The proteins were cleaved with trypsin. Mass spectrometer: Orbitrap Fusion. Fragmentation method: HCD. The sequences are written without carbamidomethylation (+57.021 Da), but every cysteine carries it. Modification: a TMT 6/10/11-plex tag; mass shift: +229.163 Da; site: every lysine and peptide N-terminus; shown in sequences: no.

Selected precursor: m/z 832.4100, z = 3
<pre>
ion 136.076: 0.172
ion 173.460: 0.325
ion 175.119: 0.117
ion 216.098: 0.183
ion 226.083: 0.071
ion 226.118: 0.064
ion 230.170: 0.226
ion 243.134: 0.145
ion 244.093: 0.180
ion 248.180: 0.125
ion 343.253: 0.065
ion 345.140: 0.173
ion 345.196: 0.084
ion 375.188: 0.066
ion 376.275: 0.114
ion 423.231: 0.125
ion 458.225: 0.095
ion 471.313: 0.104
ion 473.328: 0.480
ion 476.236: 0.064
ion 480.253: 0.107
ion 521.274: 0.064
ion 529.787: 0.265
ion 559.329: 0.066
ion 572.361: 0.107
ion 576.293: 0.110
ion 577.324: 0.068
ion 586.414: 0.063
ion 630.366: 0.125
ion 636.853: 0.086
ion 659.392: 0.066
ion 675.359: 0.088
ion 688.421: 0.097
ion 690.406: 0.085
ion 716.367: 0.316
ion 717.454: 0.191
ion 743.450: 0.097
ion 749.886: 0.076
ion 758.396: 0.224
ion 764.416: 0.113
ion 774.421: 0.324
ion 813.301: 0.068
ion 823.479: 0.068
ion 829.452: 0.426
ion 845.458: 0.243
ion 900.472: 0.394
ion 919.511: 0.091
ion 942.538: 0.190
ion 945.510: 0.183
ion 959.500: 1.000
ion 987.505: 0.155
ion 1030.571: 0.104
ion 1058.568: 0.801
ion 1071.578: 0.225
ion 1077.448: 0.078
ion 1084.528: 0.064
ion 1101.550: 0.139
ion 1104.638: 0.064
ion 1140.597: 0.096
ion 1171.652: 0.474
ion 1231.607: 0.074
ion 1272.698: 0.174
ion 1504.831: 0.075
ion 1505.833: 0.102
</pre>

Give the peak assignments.
175.12	y1
576.29	y4
675.36	y5
900.47	y7
987.51	y8
1101.55	y9
716.37	b4
829.45	b5
942.54	b6
1071.58	b7
1231.61	b8
1084.53	y9-NH3
136.08	immonium Y
230.17	cleaved tag

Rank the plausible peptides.
EELDLLECYNSPQVQCLR, probability 99%